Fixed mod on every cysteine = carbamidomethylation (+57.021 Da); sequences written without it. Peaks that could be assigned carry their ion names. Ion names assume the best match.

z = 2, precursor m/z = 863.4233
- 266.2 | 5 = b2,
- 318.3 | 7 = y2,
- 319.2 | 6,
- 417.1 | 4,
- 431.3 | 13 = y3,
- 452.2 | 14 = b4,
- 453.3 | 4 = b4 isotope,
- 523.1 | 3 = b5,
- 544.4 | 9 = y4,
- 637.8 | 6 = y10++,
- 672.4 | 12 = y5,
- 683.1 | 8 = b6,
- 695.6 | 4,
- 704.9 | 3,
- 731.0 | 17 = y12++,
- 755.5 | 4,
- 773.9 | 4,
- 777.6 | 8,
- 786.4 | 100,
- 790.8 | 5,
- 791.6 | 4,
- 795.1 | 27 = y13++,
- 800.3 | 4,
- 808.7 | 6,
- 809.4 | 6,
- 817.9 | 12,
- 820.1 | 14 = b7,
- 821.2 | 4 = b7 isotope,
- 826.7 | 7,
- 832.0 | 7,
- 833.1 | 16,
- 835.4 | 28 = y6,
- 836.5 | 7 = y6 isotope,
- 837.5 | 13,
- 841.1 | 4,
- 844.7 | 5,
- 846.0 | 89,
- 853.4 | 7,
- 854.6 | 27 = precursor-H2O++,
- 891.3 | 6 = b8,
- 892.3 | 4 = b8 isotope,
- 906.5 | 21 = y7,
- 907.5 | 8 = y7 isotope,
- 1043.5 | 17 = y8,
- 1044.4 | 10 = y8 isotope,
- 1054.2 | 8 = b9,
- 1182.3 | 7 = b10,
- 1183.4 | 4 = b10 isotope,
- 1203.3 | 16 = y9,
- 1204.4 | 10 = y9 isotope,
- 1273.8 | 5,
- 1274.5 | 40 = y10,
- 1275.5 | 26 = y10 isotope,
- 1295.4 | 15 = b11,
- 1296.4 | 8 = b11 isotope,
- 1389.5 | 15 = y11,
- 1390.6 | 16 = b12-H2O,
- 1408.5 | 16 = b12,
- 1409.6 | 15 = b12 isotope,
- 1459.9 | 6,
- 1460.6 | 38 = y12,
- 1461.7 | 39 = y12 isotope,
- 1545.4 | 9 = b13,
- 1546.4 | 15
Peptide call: HQADACHAYQIIHR[Label:13C(6)]
Reliability: almost certain
Mods: a heavy SILAC label on R14
Bonds covered: 13 of 13
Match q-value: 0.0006
From protein: Legumain (Lgmn, O89017)
Position in protein: 47-60
Species: Mus musculus
Precursor neutral mass: 1724.832 Da

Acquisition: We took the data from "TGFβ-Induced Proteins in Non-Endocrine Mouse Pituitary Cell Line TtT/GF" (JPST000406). The sample analysed here came from Mus musculus. Sample details: strain: TtT/GF; material: cultured cells; silac mix: vehicle (light) and SB431542 TGFβ receptor I inhibitor (heavy); fraction: fraction 16. Proteins were digested with trypsin. The instrument used was LTQ Orbitrap. The fragment scans are low resolution (about ±0.5 m/z).